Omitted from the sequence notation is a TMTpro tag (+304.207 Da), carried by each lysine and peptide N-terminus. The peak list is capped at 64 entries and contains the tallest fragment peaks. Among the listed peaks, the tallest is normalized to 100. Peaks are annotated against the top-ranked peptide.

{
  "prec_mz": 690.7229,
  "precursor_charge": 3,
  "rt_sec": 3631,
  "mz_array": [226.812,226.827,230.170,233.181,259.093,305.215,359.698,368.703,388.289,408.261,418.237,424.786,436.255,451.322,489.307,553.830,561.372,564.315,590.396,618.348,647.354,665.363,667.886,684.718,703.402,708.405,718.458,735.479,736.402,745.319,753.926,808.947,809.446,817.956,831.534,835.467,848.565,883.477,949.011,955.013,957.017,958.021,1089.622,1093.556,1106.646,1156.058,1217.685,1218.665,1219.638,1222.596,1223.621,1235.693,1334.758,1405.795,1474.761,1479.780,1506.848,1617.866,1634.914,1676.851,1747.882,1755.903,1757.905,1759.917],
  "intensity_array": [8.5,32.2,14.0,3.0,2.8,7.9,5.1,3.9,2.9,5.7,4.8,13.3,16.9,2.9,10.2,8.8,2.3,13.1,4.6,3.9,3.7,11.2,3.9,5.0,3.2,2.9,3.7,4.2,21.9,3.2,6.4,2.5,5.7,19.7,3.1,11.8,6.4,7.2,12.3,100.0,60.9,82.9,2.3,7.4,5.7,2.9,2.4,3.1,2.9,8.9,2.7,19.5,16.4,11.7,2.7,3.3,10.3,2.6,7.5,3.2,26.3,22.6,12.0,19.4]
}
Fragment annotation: 735.479 [y3 +QKR], 848.565 [y4 +I], 424.786 [y4 2+], 489.307 [y5 2+ +E], 1106.646 [y6 +E], 553.830 [y6 2+], 1235.693 [y7 +E], 618.348 [y7 2+], 1334.758 [y8 +V], 667.886 [y8 2+], 1405.795 [y9 +A], 703.402 [y9 2+], 1506.848 [y10 +T], 753.926 [y10 2+], 1634.914 [y11 +Q], 817.956 [y11 2+], 436.255 [b1 +M], 564.315 [b2 +Q], 665.363 [b3 +T], 736.402 [b4 +A], 835.467 [b5 +V], 1093.556 [b7 +EE], 1222.596 [b8 +E], 590.396 [y2-NH3], 718.458 [y3-NH3], 831.534 [y4-NH3], 1089.622 [y6-NH3], 1217.685 [y7-H2O], 1218.665 [y7-NH3], 1617.866 [y11-NH3], 808.947 [y11-H2O 2+], 809.446 [y11-NH3 2+], 647.354 [b3-H2O], 408.261 [a1], 708.405 [a4], 684.718 [precursor-H2O 3+], 305.215 [cleaved tag]
Leading candidate: MQTAVEEEIQKR [almost certain]
Modified residues: only the fixed ones; Chemical formula: C76[13C]14H154N20[15N]4O28S; Calculated monoisotopic mass: 2069.1436 Da; Explained intensity: 40%; Bonds covered: 9 of 11; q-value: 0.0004; Order taken from the database: Q10-R12

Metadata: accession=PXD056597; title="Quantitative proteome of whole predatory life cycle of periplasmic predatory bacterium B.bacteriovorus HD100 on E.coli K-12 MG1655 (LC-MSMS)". The biological source of the sample is Bdellovibrio bacteriovorus HD100. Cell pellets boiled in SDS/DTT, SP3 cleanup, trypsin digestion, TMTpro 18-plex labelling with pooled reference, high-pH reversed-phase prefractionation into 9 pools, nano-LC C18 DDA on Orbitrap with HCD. The sample: strain: HD100 and K-12 MG1655; material: cell pellet; genotype: wild type; medium: Ca/HEPES buffer. Digestion enzyme: trypsin. Acquisition was done on Orbitrap Fusion Lumos.